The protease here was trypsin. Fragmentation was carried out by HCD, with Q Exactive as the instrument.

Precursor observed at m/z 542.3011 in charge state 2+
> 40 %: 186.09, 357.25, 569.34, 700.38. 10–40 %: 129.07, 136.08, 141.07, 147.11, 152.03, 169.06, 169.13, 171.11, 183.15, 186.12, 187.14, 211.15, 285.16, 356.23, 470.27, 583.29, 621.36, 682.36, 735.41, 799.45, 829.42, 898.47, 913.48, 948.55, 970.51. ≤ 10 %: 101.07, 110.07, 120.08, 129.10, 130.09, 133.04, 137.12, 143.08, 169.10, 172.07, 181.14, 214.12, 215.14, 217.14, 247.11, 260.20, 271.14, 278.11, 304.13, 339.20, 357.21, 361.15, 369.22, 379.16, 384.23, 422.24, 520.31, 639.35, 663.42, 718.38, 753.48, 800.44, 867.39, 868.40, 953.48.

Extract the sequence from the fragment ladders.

Converting the precursor at m/z 542.3011 (2+) to neutral mass gives 1082.588 Da.

Series: y; read from: C-terminus; start: water plus a proton (19.018):
y1 181.14: +162.12 = R(+6.02)
y3 369.22: +188.08 = possibly G + M, or S + T
y4 470.27: +101.05 = T
y5 569.34: +99.07 = V
y6 700.38: +131.04 = M
y7 799.45: +99.07 = V
y9 970.51: +171.06 = possibly G + N
What is left from the last y ion to MH+: 113.08 = L/I

b-ion series, N-terminus onward, starting at 1.007 (a proton):
b2 171.11: +170.10 = possibly A + V, or G + L/I
b3 285.16: +114.05 = N
b4 384.23: +99.07 = V

Between the cleavages of b 171.11 and y 970.51, by the precursor mass: 57.02 = G

The steps fix LGNVMVT<188.08>R(+6.02), where a mass stands for residues that they leave open. Read L as L or I.

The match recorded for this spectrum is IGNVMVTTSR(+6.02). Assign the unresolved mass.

188.08: TS, 188.080 by calculation
Total: 1082.585 Da calculated, 1082.588 Da from the precursor.

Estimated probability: 99%
Fragment assignments: b2 = 171.11 | y1 = 181.14 | int GNV = 271.14 | b3 = 285.16 | a4 = 356.23 | y3 = 369.22 | b4 = 384.23 | y4 = 470.27 | y5 = 569.34 | y6-H2O = 682.36 | y6 = 700.38 | y7 = 799.45 | y9-NH3 = 953.48 | y9 = 970.51